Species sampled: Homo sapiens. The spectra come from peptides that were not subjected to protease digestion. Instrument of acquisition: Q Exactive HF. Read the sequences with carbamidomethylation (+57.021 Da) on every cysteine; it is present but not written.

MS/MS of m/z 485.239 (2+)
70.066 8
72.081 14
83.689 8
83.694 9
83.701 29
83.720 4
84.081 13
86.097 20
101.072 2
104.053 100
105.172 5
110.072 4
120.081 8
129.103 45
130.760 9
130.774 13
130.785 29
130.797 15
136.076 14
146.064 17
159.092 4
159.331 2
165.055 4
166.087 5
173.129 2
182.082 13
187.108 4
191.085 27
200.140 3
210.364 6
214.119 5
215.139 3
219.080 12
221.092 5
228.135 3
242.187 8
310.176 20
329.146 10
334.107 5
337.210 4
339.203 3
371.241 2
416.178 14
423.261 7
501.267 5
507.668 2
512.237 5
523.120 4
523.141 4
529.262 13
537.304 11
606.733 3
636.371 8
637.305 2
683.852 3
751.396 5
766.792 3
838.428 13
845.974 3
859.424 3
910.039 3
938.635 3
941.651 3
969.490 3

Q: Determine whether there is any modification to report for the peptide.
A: No.

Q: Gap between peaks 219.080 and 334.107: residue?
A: The gap comes to 115.027. The residue that fits is aspartate (D), residue mass 115.027.

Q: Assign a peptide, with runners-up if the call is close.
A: MSDVNLKY, probability 99%

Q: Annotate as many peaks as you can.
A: 182.08 is y1; 310.18 is y2; 423.26 is y3; 537.30 is y4; 636.37 is y5; 751.40 is y6; 838.43 is y7; 219.08 is b2; 334.11 is b3; 191.09 is a2; 200.14 is internal-NL-CO; 214.12 is internal-VN; 228.14 is internal-NL; 242.19 is internal-LK; 329.15 is internal-DVN; 416.18 is internal-SDVN; 72.08 is V immonium; 84.08 is K-NH3 immonium; 86.10 is L/I immonium; 104.05 is M immonium; 136.08 is Y immonium